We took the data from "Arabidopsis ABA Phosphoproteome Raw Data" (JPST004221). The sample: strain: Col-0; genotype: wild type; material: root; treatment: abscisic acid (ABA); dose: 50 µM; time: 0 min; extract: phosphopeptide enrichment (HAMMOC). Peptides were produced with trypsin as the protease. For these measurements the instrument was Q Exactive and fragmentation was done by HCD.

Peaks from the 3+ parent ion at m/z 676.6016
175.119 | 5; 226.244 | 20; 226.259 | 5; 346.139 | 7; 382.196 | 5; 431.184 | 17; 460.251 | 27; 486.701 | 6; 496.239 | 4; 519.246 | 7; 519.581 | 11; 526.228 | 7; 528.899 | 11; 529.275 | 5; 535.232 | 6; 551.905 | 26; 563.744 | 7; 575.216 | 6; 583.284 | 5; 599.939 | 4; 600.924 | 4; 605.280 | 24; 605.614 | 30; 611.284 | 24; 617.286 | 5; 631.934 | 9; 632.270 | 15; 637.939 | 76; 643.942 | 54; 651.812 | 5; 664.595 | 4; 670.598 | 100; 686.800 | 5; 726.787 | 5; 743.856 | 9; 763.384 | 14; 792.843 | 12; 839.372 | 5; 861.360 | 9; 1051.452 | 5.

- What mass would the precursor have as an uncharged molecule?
  From (m/z − 1.00728) × 3 we get 2026.783 Da.

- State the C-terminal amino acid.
  Arginine, symbol R.

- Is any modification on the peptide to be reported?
  Yes. To be listed: phosphorylation on S3 and phosphorylation on S12.

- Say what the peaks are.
  y(1) = 175.119; b(3)-H3PO4 = 346.139; y(7)-H3PO4++ = 382.196; y(7)++ = 431.184; y(4) = 460.251; y(8)-NH3++ = 486.701; y(13)+++ = 528.899; y(5)-H3PO4 = 529.275; b(9)-H3PO4++ = 535.232; y(9)++ = 563.744; b(9)-H2O++ = 575.216; y(10)-H3PO4++ = 583.284; y(10)++ = 632.270; prec-H3PO4+++ = 643.942; y(11)-H3PO4++ = 651.812; prec-H2O+++ = 670.598; y(13)-H3PO4++ = 743.856; y(7)-H3PO4 = 763.384; y(13)++ = 792.843; y(7) = 861.360

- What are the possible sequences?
  * EFS[Phospho]PSHHHQPHS[Phospho]PSTR: 0.99